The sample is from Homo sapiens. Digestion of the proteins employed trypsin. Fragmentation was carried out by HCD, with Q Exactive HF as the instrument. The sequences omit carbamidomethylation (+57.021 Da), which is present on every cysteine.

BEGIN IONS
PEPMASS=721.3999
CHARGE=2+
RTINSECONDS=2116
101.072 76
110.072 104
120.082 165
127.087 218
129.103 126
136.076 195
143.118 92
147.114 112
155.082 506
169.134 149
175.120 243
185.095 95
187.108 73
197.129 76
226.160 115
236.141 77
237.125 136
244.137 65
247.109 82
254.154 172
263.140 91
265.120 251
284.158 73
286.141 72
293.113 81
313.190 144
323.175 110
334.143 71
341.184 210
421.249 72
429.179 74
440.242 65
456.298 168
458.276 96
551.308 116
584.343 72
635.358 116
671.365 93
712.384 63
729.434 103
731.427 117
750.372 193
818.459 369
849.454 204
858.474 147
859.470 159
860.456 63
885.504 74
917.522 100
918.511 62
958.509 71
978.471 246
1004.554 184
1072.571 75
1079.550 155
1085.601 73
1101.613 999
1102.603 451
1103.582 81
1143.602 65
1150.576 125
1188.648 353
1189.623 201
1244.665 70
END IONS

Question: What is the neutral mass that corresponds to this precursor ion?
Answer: Neutral mass: 1440.785 Da; formula: (m/z − 1.00728) × 2.

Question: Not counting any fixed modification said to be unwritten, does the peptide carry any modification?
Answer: No, nothing to report.

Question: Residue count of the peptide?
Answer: Its length is 14 residues.

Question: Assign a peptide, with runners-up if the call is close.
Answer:
- GPVSPSVSFQPLAR - 99%

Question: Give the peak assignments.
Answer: 101.072 -> immonium Q; 120.082 -> immonium F; 127.087 -> a(2); 155.082 -> b(2); 169.134 -> internal PV-28; 175.120 -> y(1); 185.095 -> internal SP; 187.108 -> internal VS; 197.129 -> internal PV; 226.160 -> a(3); 236.141 -> b(3)-18; 254.154 -> b(3); 313.190 -> a(4); 323.175 -> b(4)-18; 341.184 -> b(4); 456.298 -> y(4); 551.308 -> y(10)(2+); 635.358 -> y(12)-18(2+); 712.384 -> p-18(2+); 731.427 -> y(6); 818.459 -> y(7); 917.522 -> y(8); 1004.554 -> y(9); 1101.613 -> y(10); 1188.648 -> y(11)

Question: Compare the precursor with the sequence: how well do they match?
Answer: Theoretical m/z 721.3935; mass error +8.8 ppm.

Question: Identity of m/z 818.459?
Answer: Ion y(7) is the peak at m/z 818.459: the last 7 residues (SFQPLAR), charge 1+.

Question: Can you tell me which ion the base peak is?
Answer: The peak at m/z 1101.613 is assigned to y(10), which represents the last 10 residues (PSVSFQPLAR), charge 1+.

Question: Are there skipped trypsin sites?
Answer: Missed cleavages: none.